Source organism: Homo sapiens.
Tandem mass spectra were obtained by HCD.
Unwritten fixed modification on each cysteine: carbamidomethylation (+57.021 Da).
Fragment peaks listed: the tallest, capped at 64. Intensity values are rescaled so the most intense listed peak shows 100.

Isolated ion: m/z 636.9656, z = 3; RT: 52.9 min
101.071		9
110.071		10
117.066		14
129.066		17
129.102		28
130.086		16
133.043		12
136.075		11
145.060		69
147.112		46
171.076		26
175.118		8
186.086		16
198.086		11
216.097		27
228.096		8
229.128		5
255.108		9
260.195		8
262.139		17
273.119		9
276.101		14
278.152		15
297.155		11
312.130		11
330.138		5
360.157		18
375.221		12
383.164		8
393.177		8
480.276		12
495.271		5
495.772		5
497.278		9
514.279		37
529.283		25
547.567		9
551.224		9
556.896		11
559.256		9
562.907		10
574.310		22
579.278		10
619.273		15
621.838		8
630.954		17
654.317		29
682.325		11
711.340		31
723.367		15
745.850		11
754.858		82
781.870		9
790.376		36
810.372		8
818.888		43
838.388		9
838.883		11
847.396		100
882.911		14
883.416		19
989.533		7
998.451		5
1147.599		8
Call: SGAGGASNCGTGSGRSGLLDK
How sure: 0.99
Not ruled out: none
Mods: only the fixed ones
Calculated mass: 1907.8756 Da
Error: -0.3 ppm
Share of listed intensity explained: 70%
Bond coverage: 12 of 20
Source protein: Signal peptidase complex subunit 2 (SPCS2, Q15005)
Taxon: Homo sapiens
Matched peaks:
101.071		9 internal GA-CO
110.071		10 unassigned
117.066		14 a2
129.066		17 internal GA
129.102		28 y1-H2O
130.086		16 y1-NH3
133.043		12 imm(C(cam))
136.075		11 unassigned
145.060		69 b2
147.112		46 y1
171.076		26 unassigned
175.118		8 unassigned
186.086		16 internal GAG
198.086		11 b3-H2O
216.097		27 b3
228.096		8 unassigned
229.128		5 unassigned
255.108		9 b4-H2O
260.195		8 unassigned
262.139		17 y2
273.119		9 b4
276.101		14 unassigned
278.152		15 unassigned
297.155		11 unassigned
312.130		11 b5-H2O
330.138		5 b5
360.157		18 unassigned
375.221		12 y3
383.164		8 b6-H2O
393.177		8 unassigned
480.276		12 unassigned
495.271		5 y10++
495.772		5 y10++ M+1
497.278		9 unassigned
514.279		37 unassigned
529.283		25 unassigned
547.567		9 unassigned
551.224		9 unassigned
556.896		11 unassigned
559.256		9 unassigned
562.907		10 unassigned
574.310		22 y12++
579.278		10 unassigned
619.273		15 unassigned
621.838		8 unassigned
630.954		17 p-H2O+++
654.317		29 y13++
682.325		11 unassigned
711.340		31 y14++
723.367		15 unassigned
745.850		11 y15-H2O++
754.858		82 y15++
781.870		9 y16-NH3++
790.376		36 y16++
810.372		8 y17-NH3++
818.888		43 y17++
838.388		9 y18-H2O++
838.883		11 y18-NH3++
847.396		100 y18++
882.911		14 y19++
883.416		19 y19++ M+1
989.533		7 y10
998.451		5 unassigned
1147.599		8 y12